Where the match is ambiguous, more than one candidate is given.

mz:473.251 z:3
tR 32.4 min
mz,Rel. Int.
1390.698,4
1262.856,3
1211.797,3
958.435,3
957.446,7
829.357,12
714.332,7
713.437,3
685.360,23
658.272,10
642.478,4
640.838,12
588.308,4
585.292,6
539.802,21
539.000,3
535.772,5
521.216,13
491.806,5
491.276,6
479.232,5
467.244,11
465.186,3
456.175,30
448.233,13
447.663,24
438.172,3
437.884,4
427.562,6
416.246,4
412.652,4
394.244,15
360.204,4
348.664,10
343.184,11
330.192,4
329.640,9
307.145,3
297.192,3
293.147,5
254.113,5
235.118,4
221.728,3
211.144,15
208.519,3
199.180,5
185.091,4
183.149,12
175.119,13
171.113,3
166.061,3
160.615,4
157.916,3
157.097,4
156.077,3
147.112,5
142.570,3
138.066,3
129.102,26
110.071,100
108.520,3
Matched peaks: 175.119 y1 | 448.233 y3 | 585.292 y4 | 293.147 y4++ | 714.332 y5 | 829.357 y6 | 957.446 y7 | 479.232 y7++ | 535.772 y8++ | 640.838 y10++ | 427.562 y10+++ | 235.118 b2 | 348.664 y5-H2O++ | 330.192 b3-H2O | 467.244 p-H2O+++ | 110.071 Imm-H
Peptide call: HPLIKDEHC(cam)IR (high)
PTMs: carbamidomethylation on C9
Formula: C61H100N20O17S
Calculated mass: 1416.7296 Da
Intensity explained: 40%
Bond coverage: 9 of 10
Measured neutral mass: 1416.731 Da
Stretches of unproven order: C9-I10

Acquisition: The sample comes from Homo sapiens. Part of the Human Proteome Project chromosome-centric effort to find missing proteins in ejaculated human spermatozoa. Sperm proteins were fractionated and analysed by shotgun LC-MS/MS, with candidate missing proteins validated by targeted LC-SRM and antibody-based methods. Proteins were proteolysed with trypsin. Fragment ions were generated by HCD.